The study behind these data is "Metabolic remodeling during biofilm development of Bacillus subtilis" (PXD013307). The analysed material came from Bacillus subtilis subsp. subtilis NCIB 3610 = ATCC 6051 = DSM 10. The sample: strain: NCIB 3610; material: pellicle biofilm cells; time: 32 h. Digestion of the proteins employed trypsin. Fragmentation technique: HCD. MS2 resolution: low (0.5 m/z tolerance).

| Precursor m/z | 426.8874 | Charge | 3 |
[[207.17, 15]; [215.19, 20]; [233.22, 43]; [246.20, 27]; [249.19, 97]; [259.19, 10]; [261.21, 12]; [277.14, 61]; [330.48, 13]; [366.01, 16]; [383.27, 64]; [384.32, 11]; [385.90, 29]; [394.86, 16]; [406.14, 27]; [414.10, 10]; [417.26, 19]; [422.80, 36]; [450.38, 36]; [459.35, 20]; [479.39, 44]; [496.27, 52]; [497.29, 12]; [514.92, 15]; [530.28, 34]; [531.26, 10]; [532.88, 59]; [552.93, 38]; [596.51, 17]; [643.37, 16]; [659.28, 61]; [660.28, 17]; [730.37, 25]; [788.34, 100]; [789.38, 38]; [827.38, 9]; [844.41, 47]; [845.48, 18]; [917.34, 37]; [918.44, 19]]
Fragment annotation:
ion	m/z
y2 +AR	246.20
y3 +H	383.27
y4 +L	496.27
y5 +Y	659.28
y5(2+)	330.48
y6 +E	788.34
y6(2+)	394.86
y7 +E	917.34
y7(2+)	459.35
y8(2+) +F	532.88
b2 +TI	215.19
b9(2+)	552.93
y6-18(2+)	385.90
y3+i	384.32
y4+i	497.29
y5+i	660.28
y6+i	789.38
y7+i	918.44
First choice: TIFEEYLHAR [99%]
PTMs: none
Monoisotopic mass: 1277.6404 Da
Error: -0.1 ppm
Intensity explained: 51%
Neutral mass: 1277.640 Da
Residues the ladder does not order: T1-I2